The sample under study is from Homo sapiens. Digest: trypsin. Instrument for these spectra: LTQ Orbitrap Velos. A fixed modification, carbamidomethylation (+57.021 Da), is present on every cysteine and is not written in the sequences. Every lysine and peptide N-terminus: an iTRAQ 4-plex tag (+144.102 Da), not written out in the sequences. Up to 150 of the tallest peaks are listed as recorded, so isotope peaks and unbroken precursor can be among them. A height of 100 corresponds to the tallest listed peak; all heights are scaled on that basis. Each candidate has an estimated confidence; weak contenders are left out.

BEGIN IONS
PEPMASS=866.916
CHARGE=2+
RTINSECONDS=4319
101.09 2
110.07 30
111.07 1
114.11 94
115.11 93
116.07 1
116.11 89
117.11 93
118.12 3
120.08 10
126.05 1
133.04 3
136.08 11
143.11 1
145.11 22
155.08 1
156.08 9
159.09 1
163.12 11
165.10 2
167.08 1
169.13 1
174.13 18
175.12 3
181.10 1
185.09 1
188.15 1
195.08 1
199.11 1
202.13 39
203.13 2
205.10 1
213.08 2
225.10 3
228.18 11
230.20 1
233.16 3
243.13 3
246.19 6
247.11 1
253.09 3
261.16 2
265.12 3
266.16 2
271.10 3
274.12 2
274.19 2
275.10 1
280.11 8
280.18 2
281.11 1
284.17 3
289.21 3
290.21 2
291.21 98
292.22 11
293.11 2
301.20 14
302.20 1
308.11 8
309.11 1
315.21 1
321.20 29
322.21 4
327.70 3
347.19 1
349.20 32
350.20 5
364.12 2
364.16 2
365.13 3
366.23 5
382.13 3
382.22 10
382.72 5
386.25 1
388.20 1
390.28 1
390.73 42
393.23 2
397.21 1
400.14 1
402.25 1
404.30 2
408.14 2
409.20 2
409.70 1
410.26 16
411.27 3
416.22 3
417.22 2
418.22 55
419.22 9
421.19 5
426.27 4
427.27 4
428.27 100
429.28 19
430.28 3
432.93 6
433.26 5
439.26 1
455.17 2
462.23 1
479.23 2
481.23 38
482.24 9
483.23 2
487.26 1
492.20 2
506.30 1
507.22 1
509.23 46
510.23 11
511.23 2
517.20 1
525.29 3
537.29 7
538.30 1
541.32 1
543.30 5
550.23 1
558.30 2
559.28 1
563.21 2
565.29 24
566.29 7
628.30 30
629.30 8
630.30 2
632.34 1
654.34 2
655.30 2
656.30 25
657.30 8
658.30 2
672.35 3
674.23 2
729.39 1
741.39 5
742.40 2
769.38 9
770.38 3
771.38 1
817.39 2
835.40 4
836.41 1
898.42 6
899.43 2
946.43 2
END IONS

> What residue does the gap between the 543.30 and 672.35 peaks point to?
That is a gap of 129.05, so it matches glutamate (E) (residue mass 129.04).

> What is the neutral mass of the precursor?
Take the m/z, subtract 1.00728, multiply what remains by 2, and you get 1731.817 Da.

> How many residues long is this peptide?
Length: 11 residues.

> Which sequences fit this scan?
1. GFCFLEYEDHK (very strong, 99%)

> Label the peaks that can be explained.
428.27 y2, 291.21 y1, 114.11 reporter, 117.11 reporter, 115.11 reporter, 116.11 reporter, 509.23 b3, 202.13 b1, 481.23 a3, 349.20 b2, 110.07 imm. H, 628.30 a4, 321.20 a2, 656.30 b4, 145.11 intact tag, 429.28 y2 M+1, 174.13 a1, 410.26 y2-H2O, 292.22 y1 M+1, 510.23 b3 M+1, 136.08 imm. Y, 120.08 imm. F, 482.24 a3 M+1, 769.38 b5, 280.11 internal FC-CO, 629.30 a4 M+1, 657.30 b4 M+1, 308.11 internal FC, 898.42 b6, 543.30 y3, 350.20 b2 M+1, 421.19 internal CFL, 741.39 a5, 835.40 y5, 322.21 a2 M+1, 253.09 internal DH, 225.10 internal DH-CO, 133.04 imm. C(cam), 233.16 internal FL-CO, 770.38 b5 M+1, 243.13 internal LE, 672.35 y4, 411.27 y2-H2O M+1, 382.13 internal EDH, 265.12 internal EY-CO, 118.12 reporter M+1, 525.29 y3-H2O, 430.28 y2 M+2, 409.20 y5-H2O++, 817.39 y5-H2O, 293.11 internal EY, 274.19 y1-NH3, 408.14 internal YED, 658.30 b4 M+2, 899.43 b6 M+1, 203.13 b1 M+1, 364.12 internal EDH-H2O, 261.16 internal FL, 742.40 a5 M+1, 630.30 a4 M+2, 946.43 y6-H2O, 455.17 internal FCF, 654.34 y4-H2O, 309.11 internal FC M+1, 550.23 internal CFLE, 836.41 y5 M+1, 275.10 internal EY-H2O, 771.38 b5 M+2, 111.07 imm. H M+1, 409.70 y5-H2O++ M+1, 281.11 internal FC-CO M+1

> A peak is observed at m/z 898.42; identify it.
It is b6 at m/z 898.42: the first 6 residues (GFCFLE), charge 1+.

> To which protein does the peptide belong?
Heterogeneous nuclear ribonucleoprotein Q (SYNCRIP, O60506), residues 287 to 297 (not unique: other genes encoding it, 1).

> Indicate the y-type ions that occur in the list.
y1, y2, y3, y4 and y5.